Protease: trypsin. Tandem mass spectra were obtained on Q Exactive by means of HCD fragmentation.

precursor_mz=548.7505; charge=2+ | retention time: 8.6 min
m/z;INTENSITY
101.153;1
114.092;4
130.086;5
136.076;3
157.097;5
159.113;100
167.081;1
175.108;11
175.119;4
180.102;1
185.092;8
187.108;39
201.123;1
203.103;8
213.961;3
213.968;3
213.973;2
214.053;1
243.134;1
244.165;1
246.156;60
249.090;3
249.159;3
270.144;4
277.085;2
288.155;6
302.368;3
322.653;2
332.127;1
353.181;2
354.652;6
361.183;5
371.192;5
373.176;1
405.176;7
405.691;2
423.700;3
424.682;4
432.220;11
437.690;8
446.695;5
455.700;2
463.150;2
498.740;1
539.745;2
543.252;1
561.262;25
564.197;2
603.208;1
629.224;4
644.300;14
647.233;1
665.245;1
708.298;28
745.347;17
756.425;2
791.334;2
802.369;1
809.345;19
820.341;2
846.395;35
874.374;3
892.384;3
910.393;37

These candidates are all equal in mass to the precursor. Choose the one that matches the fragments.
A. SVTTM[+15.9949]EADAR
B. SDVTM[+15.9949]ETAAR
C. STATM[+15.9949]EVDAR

Candidate A. Count of matched b and y ions: 13 for A, 2 for B and 3 for C.

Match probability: 99%
Matched peaks:
159.113	a2
175.108	int(TT-CO)
175.119	y1
185.092	int(TT-H2O)
187.108	b2
201.123	int(VT)
203.103	int(TT)
246.156	y2
249.090	int(TM[+15.9949])
270.144	b3-H2O
277.085	int(M[+15.9949]E)
288.155	b3
322.653	y6-CH4SO²⁺
354.652	y6²⁺
361.183	y3
371.192	b4-H2O
373.176	y7-CH4SO²⁺
405.176	y7²⁺
423.700	y8-CH4SO²⁺
432.220	y4
446.695	y8-H2O²⁺
455.700	y8²⁺
463.150	int(M[+15.9949]EAD)
539.745	prec-H2O²⁺
543.252	y5-H2O
561.262	y5
644.300	y6-CH4SO
708.298	y6
745.347	y7-CH4SO
791.334	y7-H2O
809.345	y7
846.395	y8-CH4SO
892.384	y8-H2O
910.393	y8